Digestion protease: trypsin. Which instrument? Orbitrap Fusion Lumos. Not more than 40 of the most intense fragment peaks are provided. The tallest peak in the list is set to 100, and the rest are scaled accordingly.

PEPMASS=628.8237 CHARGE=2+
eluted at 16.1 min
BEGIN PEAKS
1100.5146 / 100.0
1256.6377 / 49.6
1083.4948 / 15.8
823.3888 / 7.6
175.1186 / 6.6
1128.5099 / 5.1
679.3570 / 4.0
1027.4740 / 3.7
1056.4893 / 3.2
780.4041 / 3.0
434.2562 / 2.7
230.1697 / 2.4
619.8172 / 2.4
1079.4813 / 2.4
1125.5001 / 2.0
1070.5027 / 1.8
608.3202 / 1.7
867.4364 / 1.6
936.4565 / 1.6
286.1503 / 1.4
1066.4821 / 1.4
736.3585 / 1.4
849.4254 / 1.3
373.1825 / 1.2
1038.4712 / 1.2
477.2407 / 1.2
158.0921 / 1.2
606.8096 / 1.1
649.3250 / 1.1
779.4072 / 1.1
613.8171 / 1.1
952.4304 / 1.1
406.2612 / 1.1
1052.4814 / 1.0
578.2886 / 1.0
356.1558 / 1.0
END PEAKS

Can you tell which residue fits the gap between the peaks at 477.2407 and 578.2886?
The residue mass of threonine (T) is 101.0477, which matches the gap of 101.0479.

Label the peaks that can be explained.
parent = 1256.64, y8 = 823.39, y1 = 175.12, b4 = 679.36, b5 = 780.40, b1 = 434.26, parent-H2O^2 = 619.82, b3 = 608.32, b6 = 867.44, b7-H2O = 936.46, y2-NH3 = 286.15, y7 = 736.36, b6-H2O = 849.43, y3-NH3 = 373.18, y4 = 477.24, y1-NH3 = 158.09, y6 = 649.33, a1 = 406.26, y5 = 578.29

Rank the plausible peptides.
(+304.21)-ESSATSSQR [99%]